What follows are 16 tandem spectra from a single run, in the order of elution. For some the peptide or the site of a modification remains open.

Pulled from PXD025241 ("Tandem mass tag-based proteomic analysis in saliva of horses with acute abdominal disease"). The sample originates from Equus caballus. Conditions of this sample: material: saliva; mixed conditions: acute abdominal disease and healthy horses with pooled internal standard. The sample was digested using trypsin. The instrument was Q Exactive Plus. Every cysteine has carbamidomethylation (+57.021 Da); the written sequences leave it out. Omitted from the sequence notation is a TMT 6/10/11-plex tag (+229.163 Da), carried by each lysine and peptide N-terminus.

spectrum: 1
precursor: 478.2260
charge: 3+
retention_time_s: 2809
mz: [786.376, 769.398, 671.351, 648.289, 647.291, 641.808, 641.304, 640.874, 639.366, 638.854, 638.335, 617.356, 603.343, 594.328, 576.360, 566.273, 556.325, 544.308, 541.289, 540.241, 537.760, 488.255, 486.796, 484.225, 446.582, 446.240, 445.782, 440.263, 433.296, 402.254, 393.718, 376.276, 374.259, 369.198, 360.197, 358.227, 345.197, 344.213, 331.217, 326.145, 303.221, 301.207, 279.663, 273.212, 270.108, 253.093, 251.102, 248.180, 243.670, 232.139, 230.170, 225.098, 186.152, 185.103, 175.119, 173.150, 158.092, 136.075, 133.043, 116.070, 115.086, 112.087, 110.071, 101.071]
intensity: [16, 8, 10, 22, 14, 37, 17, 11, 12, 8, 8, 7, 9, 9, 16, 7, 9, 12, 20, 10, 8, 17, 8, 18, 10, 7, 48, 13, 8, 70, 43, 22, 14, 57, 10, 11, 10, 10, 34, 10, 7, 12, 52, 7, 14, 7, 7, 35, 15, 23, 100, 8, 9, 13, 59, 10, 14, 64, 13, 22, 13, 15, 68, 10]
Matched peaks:
m/z 175.119: y1 +R
m/z 232.139: y2 +G
m/z 369.198: y3 +H
m/z 185.103: y3 2+
m/z 484.225: y4 +D
m/z 647.291: y5 +Y
m/z 331.217: b1 +T
m/z 402.254: b2 +A
m/z 556.325: b4 +PG
m/z 671.351: b5 +D
m/z 786.376: b6 +D
m/z 158.092: y1-NH3
m/z 303.221: a1
m/z 374.259: a2
m/z 270.108: int(PGD)
m/z 110.071: immonium H
m/z 112.087: immonium R-NH3
m/z 136.075: immonium Y
m/z 230.170: intact tag
Proposed peptides:
- TAPGDDYDHGR, probability 99%
Residues the ladder does not order: P3-G4

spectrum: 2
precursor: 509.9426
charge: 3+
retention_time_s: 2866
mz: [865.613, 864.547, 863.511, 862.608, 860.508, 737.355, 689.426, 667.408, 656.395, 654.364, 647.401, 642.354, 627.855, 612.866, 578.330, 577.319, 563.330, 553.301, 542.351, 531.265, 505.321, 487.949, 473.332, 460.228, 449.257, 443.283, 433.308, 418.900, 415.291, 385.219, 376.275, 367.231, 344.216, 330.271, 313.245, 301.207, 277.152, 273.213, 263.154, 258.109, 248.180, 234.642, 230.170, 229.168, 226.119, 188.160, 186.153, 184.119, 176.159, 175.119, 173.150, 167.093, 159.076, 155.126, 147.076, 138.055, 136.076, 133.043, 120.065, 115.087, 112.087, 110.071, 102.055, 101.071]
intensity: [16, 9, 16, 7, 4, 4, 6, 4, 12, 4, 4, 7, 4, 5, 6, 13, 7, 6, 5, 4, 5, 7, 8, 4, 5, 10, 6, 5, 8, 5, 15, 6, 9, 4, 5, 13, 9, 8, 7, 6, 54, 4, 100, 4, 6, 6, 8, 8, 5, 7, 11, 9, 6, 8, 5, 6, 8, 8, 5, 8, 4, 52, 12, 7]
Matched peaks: no assignments
Proposed peptides: not identified

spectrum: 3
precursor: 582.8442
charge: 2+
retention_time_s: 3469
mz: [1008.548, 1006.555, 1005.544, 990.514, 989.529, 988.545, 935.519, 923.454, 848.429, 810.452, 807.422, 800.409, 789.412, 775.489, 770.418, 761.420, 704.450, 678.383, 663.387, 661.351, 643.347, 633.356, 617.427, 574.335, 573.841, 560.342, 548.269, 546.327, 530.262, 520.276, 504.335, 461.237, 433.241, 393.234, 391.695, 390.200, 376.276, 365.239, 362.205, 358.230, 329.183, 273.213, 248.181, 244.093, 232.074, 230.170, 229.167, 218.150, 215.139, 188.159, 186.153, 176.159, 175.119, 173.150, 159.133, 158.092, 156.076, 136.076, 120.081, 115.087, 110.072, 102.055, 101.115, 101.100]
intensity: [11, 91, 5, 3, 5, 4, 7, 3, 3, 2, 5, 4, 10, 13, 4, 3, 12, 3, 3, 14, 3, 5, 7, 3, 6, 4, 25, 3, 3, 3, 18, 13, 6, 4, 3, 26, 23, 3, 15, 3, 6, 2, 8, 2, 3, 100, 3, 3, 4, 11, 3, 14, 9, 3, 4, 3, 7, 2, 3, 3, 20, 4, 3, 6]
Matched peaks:
m/z 376.276: y1 +K
m/z 775.489: y6
m/z 390.200: b1 +C
m/z 548.269: b3 +GT
m/z 789.412: b6 +VAA
m/z 530.262: b3-H2O
m/z 362.205: a1
m/z 520.276: a3
m/z 761.420: a6
m/z 573.841: parent-H2O 2+
m/z 574.335: parent-NH3 2+
m/z 329.183: int(GTVA)
m/z 230.170: intact tag
Proposed peptides:
- CGTVAAK, probability 60%

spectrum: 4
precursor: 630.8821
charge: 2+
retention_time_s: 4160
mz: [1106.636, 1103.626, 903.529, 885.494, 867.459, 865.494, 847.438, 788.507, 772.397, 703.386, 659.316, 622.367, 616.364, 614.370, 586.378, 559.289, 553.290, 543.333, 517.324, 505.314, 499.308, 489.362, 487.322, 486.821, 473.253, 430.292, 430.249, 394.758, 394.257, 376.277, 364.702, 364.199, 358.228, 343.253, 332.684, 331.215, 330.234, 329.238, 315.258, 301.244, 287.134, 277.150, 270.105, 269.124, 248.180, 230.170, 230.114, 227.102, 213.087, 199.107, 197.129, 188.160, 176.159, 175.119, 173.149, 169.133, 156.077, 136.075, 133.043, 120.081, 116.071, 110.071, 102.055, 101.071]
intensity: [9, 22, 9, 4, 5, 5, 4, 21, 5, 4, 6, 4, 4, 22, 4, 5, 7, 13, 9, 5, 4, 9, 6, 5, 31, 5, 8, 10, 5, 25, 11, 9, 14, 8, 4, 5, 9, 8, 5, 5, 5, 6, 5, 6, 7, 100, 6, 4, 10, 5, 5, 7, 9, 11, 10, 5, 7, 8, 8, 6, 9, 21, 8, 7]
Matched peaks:
m/z 376.277: y1 +K
m/z 489.362: y2 +L
m/z 788.507: y5 +GEI
m/z 394.758: y5 2+
m/z 903.529: y6 +N[Deamidated]
m/z 358.228: b1 +Q
m/z 473.253: b2 +N[Deamidated]
m/z 659.316: b4 +GE
m/z 772.397: b5 +I
m/z 885.494: b6 +L
m/z 330.234: a1
m/z 622.367: parent-NH3 2+
m/z 101.071: immonium Q
m/z 102.055: immonium E
m/z 230.170: intact tag
Proposed peptides:
- QN[Deamidated]GEILK, probability 95%
Organism: Equus caballus
Residues the ladder does not order: G3-E4

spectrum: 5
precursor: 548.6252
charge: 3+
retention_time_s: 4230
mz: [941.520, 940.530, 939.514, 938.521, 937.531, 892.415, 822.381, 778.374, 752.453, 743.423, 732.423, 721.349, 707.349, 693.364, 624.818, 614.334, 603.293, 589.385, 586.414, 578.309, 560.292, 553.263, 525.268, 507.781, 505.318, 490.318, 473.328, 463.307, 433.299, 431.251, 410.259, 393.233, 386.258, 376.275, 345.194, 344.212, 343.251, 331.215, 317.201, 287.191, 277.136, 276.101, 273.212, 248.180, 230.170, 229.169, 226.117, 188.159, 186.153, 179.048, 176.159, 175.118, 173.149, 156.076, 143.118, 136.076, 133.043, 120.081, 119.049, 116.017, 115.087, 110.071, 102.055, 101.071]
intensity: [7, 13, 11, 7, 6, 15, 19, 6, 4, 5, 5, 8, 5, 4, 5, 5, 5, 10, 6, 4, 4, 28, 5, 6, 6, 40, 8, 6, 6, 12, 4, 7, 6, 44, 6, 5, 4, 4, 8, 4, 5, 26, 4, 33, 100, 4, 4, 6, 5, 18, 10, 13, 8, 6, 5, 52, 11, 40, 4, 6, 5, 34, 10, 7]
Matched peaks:
m/z 376.275: y1 +K
m/z 490.318: y2 +N
m/z 589.385: y3 +V
m/z 752.453: y4 +Y
m/z 393.233: b1 +Y
m/z 553.263: b2 +C
m/z 721.349: b4 +PA
m/z 778.374: b5 +G
m/z 892.415: b6 +N
m/z 525.268: a2
m/z 226.117: int(PAG)
m/z 133.043: immonium C(cam)
m/z 136.076: immonium Y
m/z 230.170: intact tag
Proposed peptides:
- YCPAGNYVNK, probability 99%
Residues the ladder does not order: P3-A4

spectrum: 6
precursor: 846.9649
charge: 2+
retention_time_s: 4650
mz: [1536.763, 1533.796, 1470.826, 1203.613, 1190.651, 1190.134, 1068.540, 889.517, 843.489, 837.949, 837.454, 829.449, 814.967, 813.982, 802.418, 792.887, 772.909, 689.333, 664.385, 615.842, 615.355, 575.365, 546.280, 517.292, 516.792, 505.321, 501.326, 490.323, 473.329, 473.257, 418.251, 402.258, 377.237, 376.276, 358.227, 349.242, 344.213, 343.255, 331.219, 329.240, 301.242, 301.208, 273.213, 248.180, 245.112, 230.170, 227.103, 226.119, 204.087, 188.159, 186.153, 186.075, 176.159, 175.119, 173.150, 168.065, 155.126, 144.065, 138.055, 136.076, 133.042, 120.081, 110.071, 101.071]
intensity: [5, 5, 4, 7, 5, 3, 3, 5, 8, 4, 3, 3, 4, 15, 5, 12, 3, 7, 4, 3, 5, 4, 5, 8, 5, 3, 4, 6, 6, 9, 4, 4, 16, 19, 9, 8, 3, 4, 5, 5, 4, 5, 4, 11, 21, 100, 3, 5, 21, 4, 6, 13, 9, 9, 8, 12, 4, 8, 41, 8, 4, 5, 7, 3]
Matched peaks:
m/z 376.276: y1 +K
m/z 505.321: y2 +E
m/z 1203.613: y8
m/z 377.237: b1 +F
m/z 490.323: b2 +I
m/z 349.242: a1
m/z 837.949: parent-H2O 2+
m/z 101.071: immonium Q
m/z 120.081: immonium F
m/z 230.170: intact tag
Proposed peptides:
- FIPDEQQTEK, probability 40%

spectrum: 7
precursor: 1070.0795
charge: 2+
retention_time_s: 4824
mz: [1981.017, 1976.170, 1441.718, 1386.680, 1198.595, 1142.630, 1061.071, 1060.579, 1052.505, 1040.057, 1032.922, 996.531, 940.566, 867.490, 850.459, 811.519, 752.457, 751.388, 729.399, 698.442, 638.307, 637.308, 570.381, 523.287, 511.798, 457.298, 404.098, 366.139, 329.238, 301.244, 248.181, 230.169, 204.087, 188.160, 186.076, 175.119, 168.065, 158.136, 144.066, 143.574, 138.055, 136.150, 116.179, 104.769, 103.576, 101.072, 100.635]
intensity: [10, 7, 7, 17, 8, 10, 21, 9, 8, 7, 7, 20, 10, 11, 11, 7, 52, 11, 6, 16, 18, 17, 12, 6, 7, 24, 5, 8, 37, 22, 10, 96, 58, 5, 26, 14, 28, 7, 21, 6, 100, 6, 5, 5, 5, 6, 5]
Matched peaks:
m/z 175.119: y1 +R
m/z 752.457: y4 +GKY
m/z 867.490: y5 +D
m/z 996.531: y6 +E
m/z 1198.595: y8 +SD
m/z 329.238: b1 +V
m/z 457.298: b2 +Q
m/z 570.381: b3 +L
m/z 698.442: b4 +Q
m/z 811.519: b5 +L
m/z 940.566: b6 +E
m/z 1142.630: b8 +SD
m/z 1386.680: b10 +ED
m/z 850.459: y5-NH3
m/z 301.244: a1
m/z 1060.579: parent-H2O 2+
m/z 1061.071: parent-NH3 2+
m/z 101.072: immonium Q
m/z 230.169: intact tag
Proposed peptides:
- VQLQLESDEDGKYR as its M+1 isotope, probability 99%
Residues the ladder does not order: S7-D8, G11-Y13

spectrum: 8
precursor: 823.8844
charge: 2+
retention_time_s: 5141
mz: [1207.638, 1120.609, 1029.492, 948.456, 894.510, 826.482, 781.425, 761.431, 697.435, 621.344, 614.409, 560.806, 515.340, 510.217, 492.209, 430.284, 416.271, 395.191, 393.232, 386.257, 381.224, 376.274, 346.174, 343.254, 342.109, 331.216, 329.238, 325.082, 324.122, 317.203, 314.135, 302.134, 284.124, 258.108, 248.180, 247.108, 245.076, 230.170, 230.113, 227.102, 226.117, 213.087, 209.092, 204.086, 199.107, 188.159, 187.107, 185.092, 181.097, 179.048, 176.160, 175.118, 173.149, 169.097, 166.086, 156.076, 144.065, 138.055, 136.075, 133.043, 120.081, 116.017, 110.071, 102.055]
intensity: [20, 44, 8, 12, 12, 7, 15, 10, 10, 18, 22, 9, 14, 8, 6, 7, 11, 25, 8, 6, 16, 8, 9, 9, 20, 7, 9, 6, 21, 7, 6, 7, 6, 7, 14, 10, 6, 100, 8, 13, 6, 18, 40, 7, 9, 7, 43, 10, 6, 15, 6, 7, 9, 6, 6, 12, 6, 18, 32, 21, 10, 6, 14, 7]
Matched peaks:
m/z 342.109: y2 +CY
m/z 329.238: b1 +V
m/z 416.271: b2 +S
m/z 515.340: b3 +V
m/z 614.409: b4 +V
m/z 761.431: b5 +M[Oxidation]
m/z 102.055: immonium E
m/z 133.043: immonium C(cam)
m/z 136.075: immonium Y
m/z 230.170: intact tag
Proposed peptides:
- VSVVM[Oxidation]AEADGTCY, probability 65%

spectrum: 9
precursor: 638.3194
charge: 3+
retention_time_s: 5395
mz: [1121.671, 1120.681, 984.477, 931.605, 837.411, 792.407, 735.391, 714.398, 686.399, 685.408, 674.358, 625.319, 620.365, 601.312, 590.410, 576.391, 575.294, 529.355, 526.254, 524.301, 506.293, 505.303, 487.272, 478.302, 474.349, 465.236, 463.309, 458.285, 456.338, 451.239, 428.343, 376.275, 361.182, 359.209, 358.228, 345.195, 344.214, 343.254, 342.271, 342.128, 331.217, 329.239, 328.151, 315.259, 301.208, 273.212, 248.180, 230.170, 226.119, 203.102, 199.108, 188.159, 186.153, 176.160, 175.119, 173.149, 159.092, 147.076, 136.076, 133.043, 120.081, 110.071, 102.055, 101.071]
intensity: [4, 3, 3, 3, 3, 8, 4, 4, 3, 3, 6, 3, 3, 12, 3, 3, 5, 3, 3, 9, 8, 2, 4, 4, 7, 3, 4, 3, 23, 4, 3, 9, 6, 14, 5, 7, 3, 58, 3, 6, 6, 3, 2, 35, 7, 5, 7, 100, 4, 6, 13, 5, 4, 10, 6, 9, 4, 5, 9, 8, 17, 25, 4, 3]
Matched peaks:
m/z 175.119: y1 +R
m/z 361.182: y3 +GE
m/z 837.411: y7
m/z 984.477: y8 +F
m/z 329.239: b1 +V
m/z 620.365: b4 +AYG
m/z 735.391: b5 +D
m/z 792.407: b6 +G
m/z 465.236: b7 2+ +H
m/z 102.055: immonium E
m/z 110.071: immonium H
m/z 120.081: immonium F
m/z 136.076: immonium Y
m/z 230.170: intact tag
Proposed peptides:
- VAYGDGHFITFDGER, probability 80%

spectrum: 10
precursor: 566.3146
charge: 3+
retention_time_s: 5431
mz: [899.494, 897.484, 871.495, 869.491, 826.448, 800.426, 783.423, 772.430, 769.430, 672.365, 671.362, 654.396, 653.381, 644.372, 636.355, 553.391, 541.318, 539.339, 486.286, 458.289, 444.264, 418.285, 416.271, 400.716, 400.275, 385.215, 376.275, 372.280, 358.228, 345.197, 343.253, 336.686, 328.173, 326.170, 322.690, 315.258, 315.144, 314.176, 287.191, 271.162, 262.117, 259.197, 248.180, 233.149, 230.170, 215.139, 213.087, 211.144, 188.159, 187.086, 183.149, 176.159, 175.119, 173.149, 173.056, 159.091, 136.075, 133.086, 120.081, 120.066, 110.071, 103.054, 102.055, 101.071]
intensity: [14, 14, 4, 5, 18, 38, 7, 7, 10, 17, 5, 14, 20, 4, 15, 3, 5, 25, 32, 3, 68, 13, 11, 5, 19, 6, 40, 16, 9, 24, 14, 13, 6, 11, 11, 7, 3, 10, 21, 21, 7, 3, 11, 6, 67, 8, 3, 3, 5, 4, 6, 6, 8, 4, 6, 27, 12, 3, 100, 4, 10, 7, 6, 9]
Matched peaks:
m/z 376.275: y1 +K
m/z 539.339: y2 +Y
m/z 653.381: y3 +N
m/z 345.197: b1 +D
m/z 444.264: b2 +V
m/z 541.318: b3 +P
m/z 654.396: b4 +I
m/z 769.430: b5 +D
m/z 826.448: b6 +G
m/z 897.484: b7 +A
m/z 636.355: y3-NH3
m/z 783.423: y4-NH3
m/z 416.271: a2
m/z 869.491: a7
m/z 173.056: int(DG)
m/z 183.149: int(PI-CO)
m/z 211.144: int(PI)
m/z 262.117: int(FN)
m/z 326.170: int(PID)
m/z 120.081: immonium F
m/z 136.075: immonium Y
m/z 230.170: intact tag
Proposed peptides:
- DVPIDGAFNYK, probability 99%
Organism: Equus caballus
Residues the ladder does not order: none

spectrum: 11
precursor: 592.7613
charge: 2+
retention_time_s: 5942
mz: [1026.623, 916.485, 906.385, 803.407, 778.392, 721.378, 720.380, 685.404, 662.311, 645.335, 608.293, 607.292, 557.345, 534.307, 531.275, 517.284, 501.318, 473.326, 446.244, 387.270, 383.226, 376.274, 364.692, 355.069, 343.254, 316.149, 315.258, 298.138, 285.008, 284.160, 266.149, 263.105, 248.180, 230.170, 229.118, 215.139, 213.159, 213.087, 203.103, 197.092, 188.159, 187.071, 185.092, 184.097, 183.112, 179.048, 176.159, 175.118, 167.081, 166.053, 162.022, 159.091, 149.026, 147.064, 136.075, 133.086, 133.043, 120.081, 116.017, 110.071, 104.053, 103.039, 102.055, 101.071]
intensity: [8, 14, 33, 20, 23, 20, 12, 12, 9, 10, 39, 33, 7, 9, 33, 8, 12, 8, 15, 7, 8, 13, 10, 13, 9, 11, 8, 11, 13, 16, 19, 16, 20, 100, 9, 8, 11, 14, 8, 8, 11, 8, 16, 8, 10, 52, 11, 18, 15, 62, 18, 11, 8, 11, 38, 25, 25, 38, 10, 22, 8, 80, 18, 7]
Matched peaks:
m/z 166.053: y1 +M[Oxidation]
m/z 531.275: b2 +WD
m/z 662.311: b3 +M
m/z 906.385: b5 +ED
m/z 215.139: y2-CH4SO
m/z 102.055: immonium E
m/z 104.053: immonium M
m/z 159.091: immonium W
m/z 230.170: intact tag
Proposed peptides:
- WDMEDIM[Oxidation], probability 45%

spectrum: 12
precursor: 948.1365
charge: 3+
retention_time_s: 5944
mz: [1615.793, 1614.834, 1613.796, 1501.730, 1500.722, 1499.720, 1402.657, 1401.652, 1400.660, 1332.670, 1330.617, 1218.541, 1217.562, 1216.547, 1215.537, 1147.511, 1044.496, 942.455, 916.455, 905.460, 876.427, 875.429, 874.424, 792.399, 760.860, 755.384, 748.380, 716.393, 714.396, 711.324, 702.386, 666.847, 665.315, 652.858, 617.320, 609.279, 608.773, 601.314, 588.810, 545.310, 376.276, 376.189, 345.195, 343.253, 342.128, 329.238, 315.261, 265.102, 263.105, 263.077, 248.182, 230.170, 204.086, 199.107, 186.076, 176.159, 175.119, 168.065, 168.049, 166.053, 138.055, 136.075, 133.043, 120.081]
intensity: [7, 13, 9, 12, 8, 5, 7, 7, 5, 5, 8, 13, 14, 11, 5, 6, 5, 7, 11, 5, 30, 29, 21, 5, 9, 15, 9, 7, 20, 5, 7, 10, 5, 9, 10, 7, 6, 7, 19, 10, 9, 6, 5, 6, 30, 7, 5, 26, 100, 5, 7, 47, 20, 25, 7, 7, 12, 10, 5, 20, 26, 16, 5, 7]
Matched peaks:
m/z 175.119: y1 +R
m/z 755.384: y6
m/z 1147.511: y9 +NYD
m/z 345.195: b1 +D
m/z 588.810: b6 2+
m/z 617.320: b7 2+ +G
m/z 666.847: b8 2+ +V
m/z 748.380: b9 2+ +Y
m/z 905.460: b12 2+ +SLN
m/z 1044.496: b14 2+ +YD
m/z 1330.617: y11-NH3
m/z 665.315: y11-H2O 2+
m/z 942.455: parent-NH3 3+
m/z 120.081: immonium F
m/z 136.075: immonium Y
m/z 230.170: intact tag
Proposed peptides:
- DKTEEDGVYSLNYDGYNVFR, probability 90%
Organism: Equus caballus
Residues the ladder does not order: K2-D6, S10-L11, Y13-D14, G15-F19

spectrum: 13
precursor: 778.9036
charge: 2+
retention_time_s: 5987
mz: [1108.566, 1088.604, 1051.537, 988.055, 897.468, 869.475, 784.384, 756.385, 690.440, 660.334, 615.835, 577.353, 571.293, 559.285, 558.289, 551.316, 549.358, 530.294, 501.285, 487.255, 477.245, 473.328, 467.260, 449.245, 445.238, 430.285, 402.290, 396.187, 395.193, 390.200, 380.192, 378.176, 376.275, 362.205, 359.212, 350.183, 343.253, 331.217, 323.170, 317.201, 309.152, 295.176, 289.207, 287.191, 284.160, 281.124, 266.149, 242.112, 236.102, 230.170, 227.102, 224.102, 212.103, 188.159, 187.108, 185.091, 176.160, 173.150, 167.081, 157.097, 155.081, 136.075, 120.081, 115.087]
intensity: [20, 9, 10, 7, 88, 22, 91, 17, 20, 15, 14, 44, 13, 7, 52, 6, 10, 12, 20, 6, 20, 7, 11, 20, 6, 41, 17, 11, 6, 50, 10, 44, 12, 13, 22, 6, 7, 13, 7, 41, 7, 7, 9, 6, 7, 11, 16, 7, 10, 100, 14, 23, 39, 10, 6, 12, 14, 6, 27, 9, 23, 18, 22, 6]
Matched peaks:
m/z 660.334: y7
m/z 390.200: b1 +C
m/z 487.255: b2 +P
m/z 558.289: b3 +A
m/z 784.384: b5 +PE
m/z 897.468: b6 +L
m/z 1051.537: b8 +PG
m/z 1108.566: b9 +G
m/z 362.205: a1
m/z 530.294: a3
m/z 756.385: a5
m/z 869.475: a6
m/z 212.103: int(PGG)
m/z 224.102: int(GPS-H2O)
m/z 242.112: int(GPS)
m/z 266.149: int(PAP)
m/z 284.160: int(PSV)
m/z 309.152: int(PGGP)
m/z 395.193: int(PAPE)
m/z 396.187: int(PGGPS)
m/z 120.081: immonium F
m/z 230.170: intact tag
Proposed peptides:
- CPAPELPGGPSVF, probability 99%
Organism: Equus caballus
Residues the ladder does not order: P4-E5, P7-G8, P10-F13

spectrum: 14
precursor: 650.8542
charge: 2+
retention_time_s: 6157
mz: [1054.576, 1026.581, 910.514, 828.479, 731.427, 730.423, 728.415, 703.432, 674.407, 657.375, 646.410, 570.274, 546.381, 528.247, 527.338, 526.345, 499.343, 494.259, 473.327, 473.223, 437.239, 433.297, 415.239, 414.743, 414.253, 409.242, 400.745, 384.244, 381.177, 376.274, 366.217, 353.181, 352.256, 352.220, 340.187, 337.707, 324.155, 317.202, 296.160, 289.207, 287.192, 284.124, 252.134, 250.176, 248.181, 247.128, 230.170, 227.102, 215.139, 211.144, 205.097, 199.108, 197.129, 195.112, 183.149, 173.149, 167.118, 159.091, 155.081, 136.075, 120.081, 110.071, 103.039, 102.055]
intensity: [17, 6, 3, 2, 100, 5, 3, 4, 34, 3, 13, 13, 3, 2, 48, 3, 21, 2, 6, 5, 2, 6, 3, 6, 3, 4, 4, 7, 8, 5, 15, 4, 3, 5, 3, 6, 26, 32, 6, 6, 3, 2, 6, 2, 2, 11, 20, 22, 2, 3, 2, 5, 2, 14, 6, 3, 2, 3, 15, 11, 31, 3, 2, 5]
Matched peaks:
m/z 247.128: y2 +ID
m/z 473.223: y4 +PE
m/z 570.274: y5 +P
m/z 317.202: b1 +S
m/z 414.253: b2 +P
m/z 527.338: b3 +I
m/z 674.407: b4 +F
m/z 731.427: b5 +G
m/z 828.479: b6 +P
m/z 1054.576: b8 +PE
m/z 289.207: a1
m/z 499.343: a3
m/z 646.410: a4
m/z 703.432: a5
m/z 1026.581: a8
m/z 155.081: int(GP)
m/z 167.118: int(PP-CO)
m/z 183.149: int(PI-CO)
m/z 195.112: int(PP)
m/z 199.108: int(PE-CO)
m/z 205.097: int(FG)
m/z 211.144: int(PI)
m/z 227.102: int(PE)
m/z 252.134: int(GPP)
m/z 324.155: int(PPE)
m/z 340.187: int(PEI)
m/z 381.177: int(GPPE)
m/z 437.239: int(PPEI)
m/z 102.055: immonium E
m/z 120.081: immonium F
m/z 230.170: intact tag
Proposed peptides:
- SPIFGPPEID, probability 99%
Organism: Equus caballus
Residues the ladder does not order: P7-E8, I9-D10

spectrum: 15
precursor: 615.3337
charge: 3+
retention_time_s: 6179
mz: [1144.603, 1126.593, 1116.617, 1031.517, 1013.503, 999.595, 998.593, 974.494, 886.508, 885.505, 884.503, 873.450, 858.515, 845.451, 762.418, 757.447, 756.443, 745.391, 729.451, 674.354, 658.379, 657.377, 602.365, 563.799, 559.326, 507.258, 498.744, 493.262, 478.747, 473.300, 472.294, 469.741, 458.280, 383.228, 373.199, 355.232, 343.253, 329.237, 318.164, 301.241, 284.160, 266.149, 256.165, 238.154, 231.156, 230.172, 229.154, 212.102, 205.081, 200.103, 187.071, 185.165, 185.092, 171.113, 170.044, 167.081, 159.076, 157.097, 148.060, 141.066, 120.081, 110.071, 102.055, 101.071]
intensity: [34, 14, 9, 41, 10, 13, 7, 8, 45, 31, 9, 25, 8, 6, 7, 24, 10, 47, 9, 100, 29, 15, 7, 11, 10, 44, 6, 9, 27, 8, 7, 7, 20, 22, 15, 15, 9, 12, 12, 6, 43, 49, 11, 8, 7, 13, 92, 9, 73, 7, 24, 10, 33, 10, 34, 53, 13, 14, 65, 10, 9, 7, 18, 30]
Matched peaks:
m/z 148.060: y1 +E
m/z 205.081: y2 +G
m/z 318.164: y3 +L
m/z 329.237: b1 +V
m/z 458.280: b2 +E
m/z 559.326: b3 +T
m/z 674.354: b4 +D
m/z 745.391: b5 +A
m/z 873.450: b6 +Q
m/z 974.494: b7 +T
m/z 1031.517: b8 +G
m/z 1144.603: b9 +L
m/z 187.071: y2-H2O
m/z 1013.503: b8-H2O
m/z 1126.593: b9-H2O
m/z 301.241: a1
m/z 845.451: a6
m/z 266.149: int(PSV-H2O)
m/z 284.160: int(PSV)
m/z 383.228: int(PSVV)
m/z 101.071: immonium Q
m/z 102.055: immonium E
Proposed peptides:
- VETDAQTGLPSVVLGE, probability 99%
Residues the ladder does not order: P10-V13

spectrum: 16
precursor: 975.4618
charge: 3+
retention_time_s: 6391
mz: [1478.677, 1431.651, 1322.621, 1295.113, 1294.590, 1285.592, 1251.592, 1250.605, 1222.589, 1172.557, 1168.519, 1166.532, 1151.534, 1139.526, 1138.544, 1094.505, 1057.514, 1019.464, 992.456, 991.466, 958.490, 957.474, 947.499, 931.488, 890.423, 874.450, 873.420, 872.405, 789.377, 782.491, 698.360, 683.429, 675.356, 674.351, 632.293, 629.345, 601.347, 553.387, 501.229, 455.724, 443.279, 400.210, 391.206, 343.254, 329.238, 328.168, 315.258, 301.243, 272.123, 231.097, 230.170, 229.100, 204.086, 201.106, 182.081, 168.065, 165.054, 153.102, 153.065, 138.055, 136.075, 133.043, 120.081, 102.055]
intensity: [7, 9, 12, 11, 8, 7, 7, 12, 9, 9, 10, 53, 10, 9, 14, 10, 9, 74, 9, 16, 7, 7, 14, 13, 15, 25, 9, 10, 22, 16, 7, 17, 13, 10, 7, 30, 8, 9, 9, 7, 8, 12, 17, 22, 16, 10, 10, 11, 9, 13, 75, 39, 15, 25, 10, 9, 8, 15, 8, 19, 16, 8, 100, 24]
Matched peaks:
m/z 182.081: y1 +Y
m/z 329.238: b1 +V
m/z 443.279: b2 +N
m/z 629.345: b4 +GE
m/z 789.377: b5 +C
m/z 890.423: b6 +T
m/z 1019.464: b7 +E
m/z 1166.532: b8 +F
m/z 1322.621: b19 2+
m/z 872.405: b6-H2O
m/z 1285.592: b18-NH3 2+
m/z 301.243: a1
m/z 601.347: a4
m/z 991.466: a7
m/z 1138.544: a8
m/z 272.123: int(DGV)
m/z 328.168: int(PMV)
m/z 102.055: immonium E
m/z 120.081: immonium F
m/z 133.043: immonium C(cam)
m/z 136.075: immonium Y
m/z 230.170: intact tag
Proposed peptides:
- VNGECTEFPMVFDKTEEDGVY, probability 90%
Organism: Equus caballus
Residues the ladder does not order: G3-E4, P9-G19